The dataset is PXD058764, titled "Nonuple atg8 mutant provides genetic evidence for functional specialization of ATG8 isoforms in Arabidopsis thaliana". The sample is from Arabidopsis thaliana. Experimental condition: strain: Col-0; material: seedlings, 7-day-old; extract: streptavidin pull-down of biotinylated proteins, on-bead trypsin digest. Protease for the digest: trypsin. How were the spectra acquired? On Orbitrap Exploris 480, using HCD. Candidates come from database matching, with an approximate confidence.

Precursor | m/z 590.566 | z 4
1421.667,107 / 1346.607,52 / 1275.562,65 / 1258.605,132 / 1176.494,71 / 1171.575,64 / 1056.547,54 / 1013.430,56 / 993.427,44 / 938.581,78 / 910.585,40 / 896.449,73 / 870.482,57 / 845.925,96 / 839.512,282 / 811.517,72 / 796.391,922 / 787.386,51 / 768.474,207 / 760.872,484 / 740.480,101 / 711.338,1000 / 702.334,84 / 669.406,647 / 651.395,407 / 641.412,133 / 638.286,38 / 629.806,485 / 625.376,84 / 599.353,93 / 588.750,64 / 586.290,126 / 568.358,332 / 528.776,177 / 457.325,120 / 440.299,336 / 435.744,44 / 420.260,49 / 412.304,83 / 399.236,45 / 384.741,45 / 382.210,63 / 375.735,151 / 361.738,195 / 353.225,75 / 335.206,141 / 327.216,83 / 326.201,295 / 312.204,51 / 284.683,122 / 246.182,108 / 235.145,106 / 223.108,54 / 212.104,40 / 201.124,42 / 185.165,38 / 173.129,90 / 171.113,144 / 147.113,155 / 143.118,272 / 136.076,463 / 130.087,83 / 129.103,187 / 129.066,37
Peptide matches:
* RLGIQTVAVYSDADRDSLH[Oxidation]VK (prob. 90%)
Mods: oxidation on H19
Molecular formula: C101H167N31O34
Share of listed intensity explained: 89%
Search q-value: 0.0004
Order not fixed by the main ion series: R1-G3, A13-D14, R15-D16, S17-L18
Interpreted peaks: 129.10: y1-H2O, 130.09: y1-NH3, 136.08: immonium Y, 143.12: LG-CO internal, 147.11: y1, 171.11: LG internal, 173.13: TV-CO internal, 201.12: TV internal, 246.18: y2, 284.68: b5++, 326.20: b6-H2O++, 327.22: b3, 335.21: b6++, 375.74: b7-H2O++, 382.21: y3-NH3, 384.74: b7++, 399.24: y3, 412.30: a4, 420.26: b8++, 435.74: y7++, 440.30: b4, 528.78: y9++, 568.36: b5, 586.29: y10++, 599.35: y5, 629.81: y11++, 641.41: a6, 651.40: b6-H2O, 669.41: b6, 702.33: y12-H2O++, 711.34: y12++, 740.48: a7, 760.87: y13++, 768.47: b7, 787.39: y14-H2O++, 796.39: y14++, 811.52: a8, 839.51: b8, 845.93: y15++, 870.48: y7, 896.45: y16++, 910.59: a9, 938.58: b9, 1056.55: y9, 1171.58: y10, 1258.61: y11, 1421.67: y12